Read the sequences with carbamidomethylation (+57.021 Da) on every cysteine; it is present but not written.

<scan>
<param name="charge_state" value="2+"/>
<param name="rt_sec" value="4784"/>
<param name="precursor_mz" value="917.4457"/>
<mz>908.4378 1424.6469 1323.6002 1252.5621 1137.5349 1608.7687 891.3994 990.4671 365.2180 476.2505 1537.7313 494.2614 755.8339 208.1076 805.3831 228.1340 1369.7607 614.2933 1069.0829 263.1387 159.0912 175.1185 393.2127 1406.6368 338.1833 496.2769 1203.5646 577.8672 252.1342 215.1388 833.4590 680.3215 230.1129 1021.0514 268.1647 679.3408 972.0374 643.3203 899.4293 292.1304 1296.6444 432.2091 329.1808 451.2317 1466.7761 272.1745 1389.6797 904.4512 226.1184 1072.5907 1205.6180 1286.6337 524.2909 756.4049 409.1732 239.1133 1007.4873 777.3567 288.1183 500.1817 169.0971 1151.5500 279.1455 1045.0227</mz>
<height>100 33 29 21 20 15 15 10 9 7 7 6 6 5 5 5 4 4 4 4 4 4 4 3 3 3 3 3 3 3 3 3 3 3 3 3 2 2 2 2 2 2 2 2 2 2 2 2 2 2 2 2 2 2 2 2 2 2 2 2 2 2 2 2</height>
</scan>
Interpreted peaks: y1+ = 175.1185, y3+ = 451.2317, y4+ = 614.2933, y5+ = 777.3567, y6+ = 891.3994, y7+ = 990.4671, y8+ = 1137.5349, y9+ = 1252.5621, y10+ = 1323.6002, y11+ = 1424.6469, y12+ = 1537.7313, y13+ = 1608.7687, b2+ = 226.1184, y11-H2O+ = 1406.6368, b2-H2O+ = 208.1076, b3-H2O+ = 279.1455, b4-NH3+ = 393.2127, b5-NH3+ = 494.2614, b7-H2O+ = 679.3408, b7-NH3+ = 680.3215, b11-NH3+ = 1203.5646, parent-H2O++ = 908.4378, internal PA = 169.0971, internal LT = 215.1388, internal TAD = 288.1183
Likeliest peptide: QPALTADFVNYYFER - 99%
Modified residues: none; Explained intensity: 72%; Protein: PHD finger protein 14 (PHF14, O94880); Protein's organism: Homo sapiens

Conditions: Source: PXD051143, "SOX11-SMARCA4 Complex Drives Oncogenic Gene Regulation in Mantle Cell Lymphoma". Sample organism: Homo sapiens. Experimental condition: strain: JVM2; material: nuclear protein extract; genotype: BioID2-SOX11 fusion; treatment: doxycycline 0.1 ug/mL and biotin 50 uM; time: 24 h; extract: streptavidin pull-down of biotinylated proteins. Digested with trypsin. These are HCD spectra acquired on Orbitrap Fusion Lumos.